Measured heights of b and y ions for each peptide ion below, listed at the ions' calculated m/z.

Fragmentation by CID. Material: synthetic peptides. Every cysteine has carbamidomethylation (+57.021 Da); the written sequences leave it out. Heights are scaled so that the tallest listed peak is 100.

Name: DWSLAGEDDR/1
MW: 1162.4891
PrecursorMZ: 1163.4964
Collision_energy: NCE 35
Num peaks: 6
405.173 1 y3
591.237 1 y5
662.274 1 y6
775.358 2 y7
862.390 3 y8
1048.469 100 y9

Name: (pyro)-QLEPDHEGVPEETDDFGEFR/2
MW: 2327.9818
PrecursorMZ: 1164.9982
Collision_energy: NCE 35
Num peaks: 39
451.219 1 b4
508.251 2 y4
607.770 2 b11 2+
622.757 2 y10 2+
655.320 29 y5
671.283 1 y11 2+
672.291 1 b12 2+
703.305 10 b6
720.818 1 y12 2+
722.815 1 b13 2+
749.328 2 y13 2+
770.347 31 y6
813.850 1 y14 2+
832.347 16 b7
837.842 1 b15 2+
882.379 13 y15 2+
885.374 7 y7
889.369 19 b8
939.887 1 b17 2+
986.421 9 y8
988.437 79 b9
1004.408 2 b18 2+
1052.940 4 y18 2+
1077.942 4 b19 2+
1085.490 2 b10
1109.482 3 y19 2+
1115.464 9 y9
1214.532 4 b11
1244.507 2 y10
1341.559 100 y11
1343.575 11 b12
1440.628 5 y12
1444.623 3 b13
1497.649 18 y13
1559.650 15 b14
1626.692 6 y14
1674.677 16 b15
1821.745 2 b16
1878.778 1 y16

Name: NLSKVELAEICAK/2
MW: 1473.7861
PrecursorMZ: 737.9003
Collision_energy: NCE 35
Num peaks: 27
218.150 1 y2
315.166 1 b3
346.176 1 y6 2+
378.181 28 y3
392.732 1 b7 2+
428.250 1 b8 2+
443.261 29 b4
491.265 30 y4
492.772 8 b9 2+
542.330 42 b5
580.821 4 y10 2+
620.307 42 y5
624.337 3 y11 2+
629.329 3 b11 2+
664.848 3 b12 2+
671.372 25 b6
680.879 62 y12 2+
691.344 57 y6
784.456 29 b7
804.428 44 y7
855.493 24 b8
933.471 100 y8
984.536 18 b9
1032.539 72 y9
1097.620 21 b10
1257.651 4 b11
1328.688 6 b12

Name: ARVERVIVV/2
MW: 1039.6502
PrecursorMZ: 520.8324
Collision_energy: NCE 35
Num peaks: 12
217.155 24 y2
228.146 18 b2
306.682 65 b5 2+
327.214 6 b3
356.217 35 b6 2+
412.759 100 b7 2+
456.257 41 b4
462.293 76 b8 2+
485.314 12 y8 2+
585.408 41 y5
714.451 24 y6
813.519 71 y7

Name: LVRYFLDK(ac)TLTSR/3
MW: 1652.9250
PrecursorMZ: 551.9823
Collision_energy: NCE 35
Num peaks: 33
175.119 3 y1
185.134 3 b3 2+
213.160 5 b2
238.645 2 y4 2+
262.151 16 y2
289.169 6 y5 2+
340.200 3 b5 2+
363.199 71 y3
369.261 5 b3
374.222 16 y6 2+
396.742 10 b6 2+
431.735 14 y7 2+
454.255 10 b7 2+
476.283 67 y4
488.277 8 y8 2+
532.324 2 b4
539.308 100 b8 2+
577.330 60 y5
589.832 75 b9 2+
643.343 4 y10 2+
646.374 36 b10 2+
679.393 13 b5
696.898 20 b11 2+
721.394 28 y11 2+
740.414 4 b12 2+
747.436 10 y6
770.928 5 y12 2+
792.477 17 b6
862.463 10 y7
907.504 8 b7
975.547 3 y8
1077.609 5 b8
1178.657 2 b9

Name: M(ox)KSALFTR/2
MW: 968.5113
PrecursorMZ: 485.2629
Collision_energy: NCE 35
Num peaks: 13
175.119 3 y1
276.167 24 y2
363.170 7 b3
398.207 1 b7 2+
411.745 3 y7 2+
423.235 18 y3
434.207 5 b4
536.319 14 y4
547.291 5 b5
607.356 33 y5
694.359 100 b6
795.407 3 b7
822.483 6 y7

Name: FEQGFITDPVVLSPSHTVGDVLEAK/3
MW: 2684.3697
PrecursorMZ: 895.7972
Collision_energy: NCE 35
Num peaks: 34
277.118 3 b2
405.177 4 b3
415.735 1 y8 2+
462.198 2 b4
559.345 3 y5
609.267 8 b5
626.830 4 y12 2+
670.346 7 y13 2+
722.351 9 b6
726.888 4 y14 2+
731.393 2 y7
776.422 3 y15 2+
823.398 4 b7
830.462 2 y8
874.483 33 y17 2+
877.941 4 b16 2+
931.997 28 y18 2+
938.425 3 b8
982.520 100 y19 2+
1039.062 100 y20 2+
1112.597 26 y21 2+
1113.557 10 b21 2+
1134.547 2 b10
1141.107 59 y22 2+
1155.600 1 y11
1170.099 1 b22 2+
1205.137 13 y23 2+
1233.615 1 b11
1234.621 2 b23 2+
1252.653 5 y12
1269.658 1 y24 2+
1339.685 3 y13
1346.699 1 b12
1452.769 1 y14

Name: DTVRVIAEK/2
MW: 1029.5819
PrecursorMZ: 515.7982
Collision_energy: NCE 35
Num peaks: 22
147.113 4 y1
217.082 5 b2
230.642 2 y4 2+
276.155 9 y2
286.164 3 b5 2+
316.150 2 b3
342.706 2 b6 2+
347.193 25 y3
358.227 3 y6 2+
378.224 2 b7 2+
407.761 10 y7 2+
442.745 12 b8 2+
458.285 99 y8 2+
460.277 15 y4
472.251 25 b4
559.345 8 y5
571.320 16 b5
684.404 52 b6
715.446 11 y6
755.441 64 b7
814.515 6 y7
884.484 100 b8

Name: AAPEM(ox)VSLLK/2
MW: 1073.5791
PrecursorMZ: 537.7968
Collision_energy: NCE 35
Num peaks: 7
460.313 2 y4
466.760 100 y8 2+
502.278 2 y9 2+
615.281 1 b6
815.397 1 b8
928.481 3 b9
932.512 7 y8

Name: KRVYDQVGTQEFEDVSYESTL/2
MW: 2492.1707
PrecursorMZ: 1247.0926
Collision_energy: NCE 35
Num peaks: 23
449.224 2 y4
547.335 5 b4
612.288 10 y5
662.362 81 b5
699.320 10 y6
726.367 1 b12 2+
790.421 25 b6
798.388 13 y7
848.402 16 b14 2+
889.489 58 b7
897.936 21 b15 2+
913.415 5 y8
941.453 11 b16 2+
946.510 16 b8
1022.984 26 b17 2+
1042.458 7 y9
1047.558 17 b9
1087.505 100 b18 2+
1131.021 44 b19 2+
1175.617 31 b10
1181.545 71 b20 2+
1183.045 19 y20 2+
1189.526 11 y10

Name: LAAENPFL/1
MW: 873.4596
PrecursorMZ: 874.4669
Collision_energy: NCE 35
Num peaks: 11
256.166 1 b3
279.170 7 y2
376.223 74 y3
385.208 4 b4
490.266 54 y4
499.251 100 b5
596.304 20 b6
619.309 8 y5
690.346 27 y6
743.372 71 b7
761.383 8 y7

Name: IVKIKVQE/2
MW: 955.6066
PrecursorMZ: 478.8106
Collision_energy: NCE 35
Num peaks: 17
148.060 1 y1
213.160 16 b2
227.673 4 b4 2+
276.119 2 y2
341.255 4 b3
372.734 100 y6 2+
375.187 4 y3
405.284 5 b7 2+
422.269 29 y7 2+
454.339 10 b4
503.282 14 y4
582.434 3 b5
616.366 46 y5
681.502 5 b6
744.461 86 y6
809.561 3 b7
843.530 4 y7

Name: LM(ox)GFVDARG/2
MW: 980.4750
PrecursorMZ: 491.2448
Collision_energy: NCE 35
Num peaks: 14
232.140 1 y2
261.127 15 b2
303.178 36 y3
318.148 4 b3
418.204 19 y4
434.703 19 y8 2+
453.729 6 b8 2+
465.217 14 b4
517.273 23 y5
564.285 5 b5
664.341 7 y6
679.312 21 b6
721.363 100 y7
868.398 3 y8